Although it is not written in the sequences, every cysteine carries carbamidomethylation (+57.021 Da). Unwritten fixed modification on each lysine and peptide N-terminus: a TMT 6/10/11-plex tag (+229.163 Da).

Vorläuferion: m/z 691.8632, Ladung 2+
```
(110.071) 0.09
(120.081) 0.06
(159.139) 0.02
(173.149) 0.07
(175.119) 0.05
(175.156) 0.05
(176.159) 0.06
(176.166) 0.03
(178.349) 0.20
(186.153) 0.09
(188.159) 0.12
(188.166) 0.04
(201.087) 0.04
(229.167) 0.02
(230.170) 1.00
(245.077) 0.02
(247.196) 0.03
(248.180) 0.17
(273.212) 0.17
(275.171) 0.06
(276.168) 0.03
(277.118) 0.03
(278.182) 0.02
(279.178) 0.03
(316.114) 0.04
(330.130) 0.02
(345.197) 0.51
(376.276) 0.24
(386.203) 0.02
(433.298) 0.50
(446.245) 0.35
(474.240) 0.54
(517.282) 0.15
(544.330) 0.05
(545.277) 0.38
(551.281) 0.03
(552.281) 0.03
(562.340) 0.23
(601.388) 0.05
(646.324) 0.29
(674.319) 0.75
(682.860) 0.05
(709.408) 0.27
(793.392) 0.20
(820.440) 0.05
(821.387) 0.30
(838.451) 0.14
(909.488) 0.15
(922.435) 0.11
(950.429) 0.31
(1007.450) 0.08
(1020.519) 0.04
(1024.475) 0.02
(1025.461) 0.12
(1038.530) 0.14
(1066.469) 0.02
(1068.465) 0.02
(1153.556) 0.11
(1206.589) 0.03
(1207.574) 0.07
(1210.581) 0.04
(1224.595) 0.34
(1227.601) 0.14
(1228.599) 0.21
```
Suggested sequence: DEAEFEGK (0.99)
Chemical formula: C55[13C]8H97N11[15N]2O21
Intensity explained: 72%
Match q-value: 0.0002
From protein: Queuosine 5'-phosphate N-glycosylase/hydrolase (QNG1, G3X8U3)
Location: 192-199
Fragment matches: 120.081 immonium F, 201.087 int EA, 230.170 tag ion, 277.118 int EF, 330.130 int EAE, 345.197 b1, 376.276 y1, 433.298 y2, 446.245 a2, 474.240 b2, 517.282 a3, 544.330 y3-H2O, 545.277 b3, 562.340 y3, 646.324 a4, 674.319 b4, 682.860 p-H2O²⁺, 709.408 y4, 793.392 a5, 820.440 y5-H2O, 821.387 b5, 838.451 y5, 909.488 y6, 922.435 a6, 950.429 b6, 1007.450 b7, 1020.519 y7-H2O, 1038.530 y7

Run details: Organisms in this study: Homo sapiens and Mus musculus. Experimental condition: material: patient-derived xenograft tumor; clinical group: ER-positive breast cancer; fraction: 05. Protein digestion was performed with trypsin. Note that the data were acquired on LTQ Orbitrap with HCD fragmentation.